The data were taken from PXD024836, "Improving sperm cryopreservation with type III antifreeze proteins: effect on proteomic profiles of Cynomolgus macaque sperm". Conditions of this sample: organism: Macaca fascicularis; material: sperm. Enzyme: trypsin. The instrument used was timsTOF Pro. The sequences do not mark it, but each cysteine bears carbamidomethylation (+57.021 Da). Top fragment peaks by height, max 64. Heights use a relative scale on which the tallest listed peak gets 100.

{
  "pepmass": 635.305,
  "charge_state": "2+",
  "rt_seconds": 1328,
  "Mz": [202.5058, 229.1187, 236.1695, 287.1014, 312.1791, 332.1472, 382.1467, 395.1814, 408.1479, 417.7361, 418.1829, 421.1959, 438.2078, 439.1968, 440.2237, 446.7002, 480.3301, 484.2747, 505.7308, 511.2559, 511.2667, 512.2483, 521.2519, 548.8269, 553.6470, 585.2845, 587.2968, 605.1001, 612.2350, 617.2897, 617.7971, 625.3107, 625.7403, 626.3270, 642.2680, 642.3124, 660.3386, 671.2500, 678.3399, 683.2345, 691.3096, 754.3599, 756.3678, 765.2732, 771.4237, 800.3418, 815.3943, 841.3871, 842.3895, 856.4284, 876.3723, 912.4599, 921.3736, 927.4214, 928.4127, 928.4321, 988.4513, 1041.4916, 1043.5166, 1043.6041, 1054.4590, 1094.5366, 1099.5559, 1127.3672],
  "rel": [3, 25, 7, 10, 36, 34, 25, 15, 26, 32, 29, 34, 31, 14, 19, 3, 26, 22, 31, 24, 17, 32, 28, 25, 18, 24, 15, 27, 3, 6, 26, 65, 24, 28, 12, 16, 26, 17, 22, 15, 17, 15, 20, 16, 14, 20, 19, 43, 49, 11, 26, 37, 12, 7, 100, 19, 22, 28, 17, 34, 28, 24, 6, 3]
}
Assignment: DILSSENAHQR
Estimated confidence: 0.99
Could also be: n/a
Explained intensity: 21%
Residues whose order the peaks leave open: D1-I2, A8-R11
Peak annotations:
625.3107  y5
841.3871  y7
421.1959  y7²⁺
512.2483  y9-H2O²⁺
1041.4916  y9
521.2519  y9²⁺
229.1187  b2
928.4321  y8
511.2667  y4
754.3599  y6